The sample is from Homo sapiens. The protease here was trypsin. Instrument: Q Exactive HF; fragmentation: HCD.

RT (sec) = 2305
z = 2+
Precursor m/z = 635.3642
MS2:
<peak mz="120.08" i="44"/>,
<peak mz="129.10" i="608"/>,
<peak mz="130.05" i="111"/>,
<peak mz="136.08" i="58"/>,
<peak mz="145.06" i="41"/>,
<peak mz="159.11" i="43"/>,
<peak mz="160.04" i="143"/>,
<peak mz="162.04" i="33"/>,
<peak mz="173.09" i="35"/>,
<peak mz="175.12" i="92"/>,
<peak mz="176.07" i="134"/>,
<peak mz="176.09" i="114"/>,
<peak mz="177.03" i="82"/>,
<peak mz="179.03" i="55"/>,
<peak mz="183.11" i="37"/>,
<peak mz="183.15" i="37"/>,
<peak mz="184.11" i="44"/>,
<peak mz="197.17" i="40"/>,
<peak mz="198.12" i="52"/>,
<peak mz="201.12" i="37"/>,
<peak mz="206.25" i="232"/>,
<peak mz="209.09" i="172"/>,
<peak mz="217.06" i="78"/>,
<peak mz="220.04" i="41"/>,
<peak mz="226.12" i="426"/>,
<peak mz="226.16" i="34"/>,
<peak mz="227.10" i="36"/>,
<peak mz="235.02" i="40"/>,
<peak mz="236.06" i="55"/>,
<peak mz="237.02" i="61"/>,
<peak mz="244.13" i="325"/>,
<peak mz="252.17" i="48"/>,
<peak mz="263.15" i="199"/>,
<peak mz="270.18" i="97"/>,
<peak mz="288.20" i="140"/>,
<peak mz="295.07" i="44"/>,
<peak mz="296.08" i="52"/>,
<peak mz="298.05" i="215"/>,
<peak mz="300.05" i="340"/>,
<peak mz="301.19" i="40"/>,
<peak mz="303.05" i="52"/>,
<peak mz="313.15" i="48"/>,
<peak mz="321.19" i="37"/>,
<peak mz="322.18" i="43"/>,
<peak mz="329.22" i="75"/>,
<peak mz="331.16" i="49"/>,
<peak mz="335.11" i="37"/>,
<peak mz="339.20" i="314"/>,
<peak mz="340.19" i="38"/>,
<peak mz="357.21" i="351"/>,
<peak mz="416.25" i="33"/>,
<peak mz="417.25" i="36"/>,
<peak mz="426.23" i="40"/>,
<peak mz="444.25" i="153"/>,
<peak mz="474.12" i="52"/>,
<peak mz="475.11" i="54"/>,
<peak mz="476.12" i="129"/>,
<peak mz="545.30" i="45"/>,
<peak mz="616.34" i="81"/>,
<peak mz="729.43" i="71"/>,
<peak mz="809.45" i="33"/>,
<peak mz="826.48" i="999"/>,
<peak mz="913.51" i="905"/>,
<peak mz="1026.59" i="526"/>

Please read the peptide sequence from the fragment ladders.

Precursor neutral mass is 1268.714 Da (m/z 635.3642, charge state 2+).

y fragments, read from the C-terminus, starting with one water and one proton (19.018):
y1 175.12: +156.10 = R
y2 288.20: +113.08 = L/I
y3 417.25: +129.05 = E
y4 545.30: +128.05 = Q
y5 616.34: +71.04 = A
y6 729.43: +113.09 = L/I
y7 826.48: +97.05 = P
y8 913.51: +87.03 = S
y9 1026.59: +113.08 = L/I
The gap from the last y ion to the whole peptide (MH+) is 243.13, which corresponds to a gap that fits D + K, or R + S (order open)

Stepping through the b ions from the N-terminus, beginning from a proton (1.007):
b2 244.13: +243.12 = a gap that fits D + K, or R + S (order open)
b3 357.21: +113.08 = L/I
b4 444.25: +87.04 = S

Reading, N- to C-terminus: <243.12>LSPLAQELR (unresolved stretches are given as masses). Leu and Ile weigh the same, so both are written L.

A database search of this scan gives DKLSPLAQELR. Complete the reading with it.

The gap of 243.12 is DK, calculated 243.122.
Total: 1268.709 Da calculated, 1268.714 Da from the precursor.

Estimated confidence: near certain, 99%
Identified fragments: 175.12 y1; 183.11 int(LS-H2O); 201.12 int(LS); 226.12 b2-H2O; 227.10 b2-NH3; 244.13 b2; 288.20 y2; 329.22 a3; 339.20 b3-H2O; 340.19 b3-NH3; 357.21 b3; 416.25 a4; 417.25 y3; 426.23 b4-H2O; 444.25 b4; 545.30 y4; 616.34 y5; 729.43 y6; 809.45 y7-NH3; 826.48 y7; 913.51 y8; 1026.59 y9